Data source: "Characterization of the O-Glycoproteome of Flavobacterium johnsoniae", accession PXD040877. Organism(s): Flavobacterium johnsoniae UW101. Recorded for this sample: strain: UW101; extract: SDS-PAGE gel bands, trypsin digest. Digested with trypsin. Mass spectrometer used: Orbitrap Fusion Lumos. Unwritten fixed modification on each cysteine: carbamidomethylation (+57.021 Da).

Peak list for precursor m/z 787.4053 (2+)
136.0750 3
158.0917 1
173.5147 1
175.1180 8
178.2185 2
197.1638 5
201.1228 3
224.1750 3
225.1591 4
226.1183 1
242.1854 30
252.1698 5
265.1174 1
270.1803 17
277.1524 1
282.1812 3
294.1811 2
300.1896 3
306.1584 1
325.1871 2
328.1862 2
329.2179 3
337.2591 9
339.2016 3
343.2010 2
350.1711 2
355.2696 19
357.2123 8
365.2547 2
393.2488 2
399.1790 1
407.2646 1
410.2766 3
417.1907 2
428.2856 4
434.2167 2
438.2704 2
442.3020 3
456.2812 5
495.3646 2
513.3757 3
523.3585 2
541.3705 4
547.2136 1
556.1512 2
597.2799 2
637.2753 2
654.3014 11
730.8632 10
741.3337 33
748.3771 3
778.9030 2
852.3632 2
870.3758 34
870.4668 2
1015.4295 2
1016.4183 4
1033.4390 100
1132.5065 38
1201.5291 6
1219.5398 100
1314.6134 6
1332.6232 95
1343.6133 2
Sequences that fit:
- LKLSVYESGYQMR (prob. 0.99)
Modifications: none | Calculated monoisotopic mass: 1572.7970 Da | Precursor error: -0.6 ppm | Protein match: Hypothetical lipoprotein (Fjoh_0823, A5FLQ8) | Residues: 139-151 | Organism: Flavobacterium johnsoniae | Order not shown by the fragments: none
Ion assignments:
ion	m/z
y1	175.1180
y2	306.1584
y3	434.2167
y4	597.2799
y5	654.3014
y6	741.3337
y7	870.3758
y8	1033.4390
y9	1132.5065
y10	1219.5398
y11	1332.6232
y12(2+)	730.8632
b2	242.1854
b3	355.2696
b4	442.3020
b5	541.3705
y1-NH3	158.0917
y3-NH3	417.1907
y5-NH3	637.2753
y7-H2O	852.3632
y8-H2O	1015.4295
y8-NH3	1016.4183
y10-H2O	1201.5291
y11-H2O	1314.6134
b2-H2O	224.1750
b2-NH3	225.1591
b3-H2O	337.2591
b5-H2O	523.3585
a5	513.3757
int(LS)	201.1228
int(LSV-H2O)	282.1812
int(LSV)	300.1896
int(KLS)	329.2179
int(SVY)	350.1711
int(KLSV)	428.2856
Y immonium	136.0750